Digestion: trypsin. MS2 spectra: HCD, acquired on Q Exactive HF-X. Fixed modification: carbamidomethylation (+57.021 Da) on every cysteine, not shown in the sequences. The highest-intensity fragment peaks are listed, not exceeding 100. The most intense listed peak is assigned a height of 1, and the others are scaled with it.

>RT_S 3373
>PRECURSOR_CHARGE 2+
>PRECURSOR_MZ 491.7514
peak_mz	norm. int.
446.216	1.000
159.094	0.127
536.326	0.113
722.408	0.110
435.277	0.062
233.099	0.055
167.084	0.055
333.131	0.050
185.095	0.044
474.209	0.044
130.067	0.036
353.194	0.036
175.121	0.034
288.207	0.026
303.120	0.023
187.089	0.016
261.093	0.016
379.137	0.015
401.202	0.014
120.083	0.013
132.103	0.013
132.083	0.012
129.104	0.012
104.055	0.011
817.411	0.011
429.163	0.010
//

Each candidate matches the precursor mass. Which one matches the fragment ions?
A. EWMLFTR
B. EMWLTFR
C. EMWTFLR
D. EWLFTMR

Best fit: C
b and y ions that find a matching peak: 2 for A, 4 for B, 6 for C and 1 for D.

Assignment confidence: secure, 99%
Ion assignments: 104.055 is M immonium, 120.083 is F immonium, 159.094 is W immonium, 175.121 is y1, 233.099 is a2, 261.093 is b2, 288.207 is y2, 353.194 is y5-NH3++, 429.163 is b3-H2O, 435.277 is y3, 536.326 is y4, 722.408 is y5